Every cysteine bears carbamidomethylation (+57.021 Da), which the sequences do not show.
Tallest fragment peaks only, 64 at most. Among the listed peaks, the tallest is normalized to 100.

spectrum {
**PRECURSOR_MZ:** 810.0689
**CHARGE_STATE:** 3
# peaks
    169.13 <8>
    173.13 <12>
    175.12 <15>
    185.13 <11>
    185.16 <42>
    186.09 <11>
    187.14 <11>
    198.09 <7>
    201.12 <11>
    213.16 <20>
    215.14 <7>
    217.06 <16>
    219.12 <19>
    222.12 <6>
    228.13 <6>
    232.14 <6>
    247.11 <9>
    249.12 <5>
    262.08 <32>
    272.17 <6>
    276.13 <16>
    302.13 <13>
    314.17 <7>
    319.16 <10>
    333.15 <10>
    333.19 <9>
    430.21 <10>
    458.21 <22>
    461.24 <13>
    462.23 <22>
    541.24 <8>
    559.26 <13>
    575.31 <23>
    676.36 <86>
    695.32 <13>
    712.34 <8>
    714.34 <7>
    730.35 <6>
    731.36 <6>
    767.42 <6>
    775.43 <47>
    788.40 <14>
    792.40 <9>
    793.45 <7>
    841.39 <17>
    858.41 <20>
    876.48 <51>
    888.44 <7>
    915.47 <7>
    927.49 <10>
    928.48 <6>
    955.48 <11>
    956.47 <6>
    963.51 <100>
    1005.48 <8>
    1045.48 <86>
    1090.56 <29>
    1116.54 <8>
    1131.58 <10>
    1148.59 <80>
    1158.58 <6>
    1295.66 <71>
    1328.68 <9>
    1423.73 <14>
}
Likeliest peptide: M(ox)NPVTK(carb)QFQFGQSTVTLETGR - 0.90
Modified residues: oxidation on M1 and carbamylation on K6 | Chemical formula: C104H166N30O35S | Calculated monoisotopic mass: 2427.1853 Da | Measured neutral mass: 2427.185 Da | Order taken from the database: M1-N2, P3-V4, G11-Q12
Assigned peaks: 963.51 y9; 676.36 y6; 1148.59 y11; 1295.66 y12; 876.48 y8; 775.43 y7; 262.08 b2; 575.31 y5; 462.23 y4; 458.21 b4; 858.41 b7; 841.39 b7-NH3; 276.13 int QF; 175.12 y1; 1423.73 y13; 559.26 b5; 173.13 int VT-CO; 201.12 int VT; 186.09 int GQ; 187.14 int TL-CO; 430.21 a4; 1131.58 y11-NH3; 333.15 int QFG; 333.19 y3; 712.34 b6-H2O; 1005.48 b8; 541.24 b5-H2O; 198.09 b2-CH4SO; 215.14 int TL; 730.35 b6; 232.14 y2

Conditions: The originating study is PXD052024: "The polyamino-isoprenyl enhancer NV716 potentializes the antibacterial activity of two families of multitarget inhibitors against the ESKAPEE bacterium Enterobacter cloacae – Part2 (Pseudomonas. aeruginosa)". The sample was taken from Pseudomonas aeruginosa BWHPSA046. Sample conditions: strain: PAO1; material: total cell lysate; extract: streptavidin enrichment of desthiobiotin-clicked proteins. Proteins were proteolysed with trypsin. MS instrument: Q Exactive Plus. Charge deconvolution was applied to those fragments whose charge was readable.